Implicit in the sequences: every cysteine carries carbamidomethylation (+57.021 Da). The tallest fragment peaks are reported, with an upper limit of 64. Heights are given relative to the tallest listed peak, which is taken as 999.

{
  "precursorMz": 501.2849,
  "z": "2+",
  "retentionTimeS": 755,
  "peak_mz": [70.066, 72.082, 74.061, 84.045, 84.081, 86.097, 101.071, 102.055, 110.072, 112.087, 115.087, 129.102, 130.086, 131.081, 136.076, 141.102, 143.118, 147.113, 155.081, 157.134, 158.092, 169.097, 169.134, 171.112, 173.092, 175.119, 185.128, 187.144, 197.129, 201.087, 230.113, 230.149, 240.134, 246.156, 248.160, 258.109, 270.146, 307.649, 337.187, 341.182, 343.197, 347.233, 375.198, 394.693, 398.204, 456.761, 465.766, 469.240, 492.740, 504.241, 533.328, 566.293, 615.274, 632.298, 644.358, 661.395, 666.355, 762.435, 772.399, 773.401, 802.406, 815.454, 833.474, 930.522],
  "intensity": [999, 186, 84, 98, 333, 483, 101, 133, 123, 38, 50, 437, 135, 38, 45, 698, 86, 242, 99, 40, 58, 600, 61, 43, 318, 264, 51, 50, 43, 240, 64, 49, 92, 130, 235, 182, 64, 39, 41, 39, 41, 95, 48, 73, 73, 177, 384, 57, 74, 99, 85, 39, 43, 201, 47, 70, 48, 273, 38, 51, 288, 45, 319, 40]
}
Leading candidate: APATQSVVTK
Certainty: very strong
Elemental formula: C43H76N12O15
Calculated monoisotopic mass: 1000.5553 Da
Intensity explained: 66%
Protein match: Peptidase, M16B family member (MXAN_7497, Q1CVH3)
Position in protein: 42-51
Protein's organism: Myxococcus xanthus
Neutral mass: 1000.555 Da
Fragment assignments:
70.066,imm P
141.102,a2
169.097,b2
129.102,y1-H2O
465.766,y9(2+)
84.081,imm K-NH3
833.474,y8
173.092,int. AT
762.435,y7
147.113,y1
248.160,y2
72.082,imm V
456.761,y9-H2O(2+)
130.086,y1-NH3
101.071,imm Q
155.081,int. AT-H2O
84.045,imm Q-NH3
347.233,y3
240.134,b3
533.328,y5
74.061,imm T
398.204,int. PATQ
270.146,int. PAT
230.113,int. TQ
469.240,b5
230.149,y2-H2O
644.358,y6-NH3
815.454,y8-H2O
930.522,y9
341.182,b4

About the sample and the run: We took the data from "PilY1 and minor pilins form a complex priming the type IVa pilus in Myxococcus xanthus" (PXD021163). Sample organism: Myxococcus xanthus DK 1622. Conditions of this sample: strain: DK1622 derivative. Peptides were generated by digestion with trypsin. The measurements were made on Q Exactive.